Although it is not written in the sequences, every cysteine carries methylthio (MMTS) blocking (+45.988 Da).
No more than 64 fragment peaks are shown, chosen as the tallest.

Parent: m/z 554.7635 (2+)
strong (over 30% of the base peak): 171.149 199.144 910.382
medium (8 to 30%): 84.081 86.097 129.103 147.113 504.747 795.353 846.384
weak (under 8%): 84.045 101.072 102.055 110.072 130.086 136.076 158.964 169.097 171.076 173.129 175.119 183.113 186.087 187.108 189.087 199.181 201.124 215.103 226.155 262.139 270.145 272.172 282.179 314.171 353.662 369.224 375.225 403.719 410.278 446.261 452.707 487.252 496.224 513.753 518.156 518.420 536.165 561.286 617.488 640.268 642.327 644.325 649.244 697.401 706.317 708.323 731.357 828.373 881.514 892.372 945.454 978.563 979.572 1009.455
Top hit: VVDSM(ox)DALDK (firm, 99%)
Chemical formula: C45H77N11O19S
Share of listed intensity explained: 70%
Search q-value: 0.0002
Source protein: Large ribosomal subunit protein uL29m (MRPL47, Q9HD33)
Measured neutral mass: 1107.512 Da
Order taken from the database: none
Assigned peaks: 84.081 imm K-NH3, 86.097 imm L/I, 129.103 y1-H2O, 130.086 y1-NH3, 147.113 y1, 171.149 a2, 187.108 internal-VD-CO, 199.144 b2, 215.103 internal-VD, 262.139 y2, 314.171 b3, 375.225 y3, 446.261 y4, 496.224 y9-H2O^2, 561.286 y5, 644.325 y6-CH4SO, 708.323 y6, 731.357 y7-CH4SO, 795.353 y7, 846.384 y8-CH4SO, 892.372 y8-H2O, 910.382 y8, 945.454 y9-CH4SO, 1009.455 y9

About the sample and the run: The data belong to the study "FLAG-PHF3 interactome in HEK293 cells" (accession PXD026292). Taxonomy: Homo sapiens. Sample conditions: strain: HEK293T; material: cells (anti-FLAG immunoprecipitate); treatment: empty vector control; time: 48 h after transfection; extract: glycine eluate, trypsin digest. Proteins were proteolysed with trypsin. Instrument: Q Exactive, HCD.